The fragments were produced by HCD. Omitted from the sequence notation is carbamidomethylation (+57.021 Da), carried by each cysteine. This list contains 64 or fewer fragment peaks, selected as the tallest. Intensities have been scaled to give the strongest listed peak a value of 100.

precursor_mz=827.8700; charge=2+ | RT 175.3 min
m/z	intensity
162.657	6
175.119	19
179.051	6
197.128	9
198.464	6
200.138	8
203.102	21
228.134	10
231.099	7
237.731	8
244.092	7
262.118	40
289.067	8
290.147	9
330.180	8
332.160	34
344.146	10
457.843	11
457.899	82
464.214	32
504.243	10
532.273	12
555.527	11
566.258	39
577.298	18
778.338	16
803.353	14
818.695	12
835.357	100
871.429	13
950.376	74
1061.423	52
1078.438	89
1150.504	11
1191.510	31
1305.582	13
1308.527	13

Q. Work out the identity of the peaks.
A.
m/z 175.119: y_1
m/z 200.138: internal-NI-CO
m/z 203.102: b_2
m/z 228.134: internal-NI
m/z 244.092: internal-QD
m/z 262.118: internal-FN
m/z 290.147: y_2
m/z 332.160: b_3-H2O
m/z 464.214: b_4
m/z 566.258: y_4
m/z 577.298: b_5
m/z 778.338: y_6
m/z 803.353: b_7-NH3
m/z 835.357: y_7
m/z 950.376: y_8
m/z 1061.423: y_9-NH3
m/z 1078.438: y_9
m/z 1191.510: y_10
m/z 1305.582: y_11

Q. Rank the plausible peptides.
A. TTFNIQDGPDFQ[+0.9840]DR (almost certain)